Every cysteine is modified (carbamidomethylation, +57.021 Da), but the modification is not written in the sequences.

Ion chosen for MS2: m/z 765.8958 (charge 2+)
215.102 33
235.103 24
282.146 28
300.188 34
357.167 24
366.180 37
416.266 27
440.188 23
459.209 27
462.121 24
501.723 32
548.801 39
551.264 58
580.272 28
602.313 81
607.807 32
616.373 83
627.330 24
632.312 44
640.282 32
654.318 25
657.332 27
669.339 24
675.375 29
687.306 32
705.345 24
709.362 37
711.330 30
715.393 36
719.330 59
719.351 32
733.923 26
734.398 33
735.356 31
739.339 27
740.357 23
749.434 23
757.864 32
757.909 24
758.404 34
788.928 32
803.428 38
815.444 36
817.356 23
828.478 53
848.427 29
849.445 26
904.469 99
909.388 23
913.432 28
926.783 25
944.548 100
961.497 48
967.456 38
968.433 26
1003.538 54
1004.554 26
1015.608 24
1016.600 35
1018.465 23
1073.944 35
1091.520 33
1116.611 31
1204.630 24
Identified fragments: 675.375 y6, 803.428 y7, 904.469 y8, 1003.538 y9, 602.313 y11^2+, 709.362 y13^2+, 627.330 b6, 300.188 a3
Sequence: LN[Deamidated]VAEVTQSEIAQK
How sure: 0.70

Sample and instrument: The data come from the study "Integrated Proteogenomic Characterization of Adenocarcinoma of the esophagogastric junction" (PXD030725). Source organism: Homo sapiens. Recorded for this sample: material: esophagogastric junction tissue. The peptides come from proteins digested with trypsin. Spectra from autoflex.